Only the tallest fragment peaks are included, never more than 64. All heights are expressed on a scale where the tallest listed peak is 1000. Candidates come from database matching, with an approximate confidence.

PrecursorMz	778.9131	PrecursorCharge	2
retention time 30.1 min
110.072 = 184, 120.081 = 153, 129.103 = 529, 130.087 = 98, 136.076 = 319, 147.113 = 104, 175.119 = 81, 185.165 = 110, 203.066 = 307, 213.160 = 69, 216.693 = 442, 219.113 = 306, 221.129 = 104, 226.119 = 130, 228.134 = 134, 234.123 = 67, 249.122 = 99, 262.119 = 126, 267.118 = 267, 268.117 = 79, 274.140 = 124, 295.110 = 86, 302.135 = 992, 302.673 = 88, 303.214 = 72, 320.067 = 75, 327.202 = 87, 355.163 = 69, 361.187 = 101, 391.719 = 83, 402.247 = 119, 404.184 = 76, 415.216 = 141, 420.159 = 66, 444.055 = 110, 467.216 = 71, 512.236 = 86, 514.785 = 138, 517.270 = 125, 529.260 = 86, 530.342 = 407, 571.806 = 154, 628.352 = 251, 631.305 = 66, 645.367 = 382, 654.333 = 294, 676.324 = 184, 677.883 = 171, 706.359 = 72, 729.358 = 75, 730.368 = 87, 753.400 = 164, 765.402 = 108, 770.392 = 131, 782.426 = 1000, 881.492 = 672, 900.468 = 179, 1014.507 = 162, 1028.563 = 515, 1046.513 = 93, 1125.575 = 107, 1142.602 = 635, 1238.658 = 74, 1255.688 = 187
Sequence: SDVLNFVHDNLRK - 0.99
Theoretical neutral mass: 1555.8107 Da
Matched intensity: 69%
Bonds covered: 10 of 12
Neutral mass: 1555.812 Da
Explained peaks: y1 +K 147.113, y2 +R 303.214, y4 +NL 530.342, y5 +D 645.367, y6 +H 782.426, y6 2+ 391.719, y7 +V 881.492, y8 +F 1028.563, y8 2+ 514.785, y9 +N 1142.602, y9 2+ 571.806, y10 +L 1255.688, y10 2+ 628.352, y11 2+ +V 677.883, b2 +SD 203.066, b3 +V 302.135, b4 +L 415.216, b5 +N 529.260, b6 +F 676.324, y1-H2O 129.103, y1-NH3 130.087, y6-NH3 765.402, y9-NH3 1125.575, y10-NH3 1238.658, b5-NH3 512.236, a3 274.140, precursor-NH3 2+ 770.392, int VL-CO 185.165, int VL 213.160, int LN 228.134, int NF-CO 234.123, int NF 262.119, int VLN 327.202, int NFV 361.187, imm. H 110.072, imm. F 120.081

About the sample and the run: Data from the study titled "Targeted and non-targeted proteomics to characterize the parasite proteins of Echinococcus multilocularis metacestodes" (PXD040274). Species sampled: Echinococcus multilocularis. Recorded for this sample: material: metacestode vesicle tissue; method: nanoLC C18, Q Exactive, data-dependent label-free. The digestion used trypsin. Fragmentation was carried out by HCD.